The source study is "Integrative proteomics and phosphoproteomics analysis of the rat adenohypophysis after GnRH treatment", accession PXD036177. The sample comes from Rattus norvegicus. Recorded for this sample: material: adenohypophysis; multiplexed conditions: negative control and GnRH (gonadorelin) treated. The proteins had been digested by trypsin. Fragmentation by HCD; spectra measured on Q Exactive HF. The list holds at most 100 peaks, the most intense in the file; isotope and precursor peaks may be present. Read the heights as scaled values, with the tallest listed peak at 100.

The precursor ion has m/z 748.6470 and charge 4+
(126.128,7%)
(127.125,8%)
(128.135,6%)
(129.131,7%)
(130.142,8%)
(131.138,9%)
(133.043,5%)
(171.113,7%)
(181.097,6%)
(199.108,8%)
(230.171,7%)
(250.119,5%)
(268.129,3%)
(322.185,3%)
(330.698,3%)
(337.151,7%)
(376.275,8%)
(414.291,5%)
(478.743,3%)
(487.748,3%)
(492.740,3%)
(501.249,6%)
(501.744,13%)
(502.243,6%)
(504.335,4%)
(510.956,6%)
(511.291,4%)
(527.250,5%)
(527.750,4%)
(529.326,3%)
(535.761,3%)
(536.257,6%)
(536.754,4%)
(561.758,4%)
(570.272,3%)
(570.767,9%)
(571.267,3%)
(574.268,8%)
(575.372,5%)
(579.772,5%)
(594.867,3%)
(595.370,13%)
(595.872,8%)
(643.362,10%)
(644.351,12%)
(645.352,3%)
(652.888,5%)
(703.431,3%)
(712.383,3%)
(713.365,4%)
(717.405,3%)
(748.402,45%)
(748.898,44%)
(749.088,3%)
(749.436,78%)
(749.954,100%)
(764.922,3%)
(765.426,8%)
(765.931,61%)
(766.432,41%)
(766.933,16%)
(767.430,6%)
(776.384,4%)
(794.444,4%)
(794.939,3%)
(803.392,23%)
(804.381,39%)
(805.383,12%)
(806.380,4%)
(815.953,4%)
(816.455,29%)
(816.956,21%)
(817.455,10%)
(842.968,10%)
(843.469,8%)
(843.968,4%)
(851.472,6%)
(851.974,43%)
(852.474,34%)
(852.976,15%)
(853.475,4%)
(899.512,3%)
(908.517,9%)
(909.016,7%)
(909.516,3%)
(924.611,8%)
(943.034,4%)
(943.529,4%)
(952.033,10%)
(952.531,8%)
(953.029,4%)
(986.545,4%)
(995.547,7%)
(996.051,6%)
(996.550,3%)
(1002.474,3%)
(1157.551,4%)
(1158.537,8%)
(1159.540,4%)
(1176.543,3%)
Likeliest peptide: (tmt)-AIN(deam)DC(cam)PTSSLATPEDK(tmt)EQAQK(tmt) 0.70; or another sequence or form 0.30
Observed mass: 2990.559 Da
Interpreted peaks: 765.931 y9²⁺, 851.974 y11²⁺, 766.432 y9²⁺ isotope, 804.381 b5, 852.474 y11²⁺ isotope, 816.455 y10²⁺, 816.956 y10²⁺ isotope, 766.933 y9²⁺ 2nd isotope, 852.976 y11²⁺ 2nd isotope, 595.370 y6²⁺, 805.383 b5 isotope, 644.351 b4, 842.968 y11-H2O²⁺, 952.033 y13²⁺, 817.455 y10²⁺ 2nd isotope, 908.517 y12²⁺, 131.138 reporter, 843.469 y11-H2O²⁺ isotope, 1158.537 b9-H2O, 376.275 y1, 127.125 reporter, 595.872 y6²⁺ isotope, 130.142 reporter, 952.531 y13²⁺ isotope, 199.108 internal PT, 909.016 y12²⁺ isotope, 230.171 intact tag, 129.131 reporter, 995.547 y14²⁺, 126.128 reporter, 171.113 internal PT-CO, 128.135 reporter, 510.956 y9³⁺, 996.051 y14²⁺ isotope, 181.097 internal PT-H2O, 767.430 y9²⁺ 3rd isotope, 652.888 y7²⁺, 414.291 b2, 133.043 imm C(cam), 575.372 y3, 1159.540 b9-H2O isotope, 504.335 y2, 943.529 y13-H2O²⁺ isotope, 853.475 y11²⁺ 3rd isotope, 511.291 y9³⁺ isotope, 776.384 a5, 943.034 y13-H2O²⁺, 953.029 y13²⁺ 2nd isotope, 806.380 b5 2nd isotope, 843.968 y11-H2O²⁺ 2nd isotope, 986.545 y14-H2O²⁺, 645.352 b4 isotope, 996.550 y14²⁺ 2nd isotope, 909.516 y12²⁺ 2nd isotope, 717.405 y8²⁺, 1002.474 b7, 703.431 y4, 899.512 y12-H2O²⁺, 1176.543 b9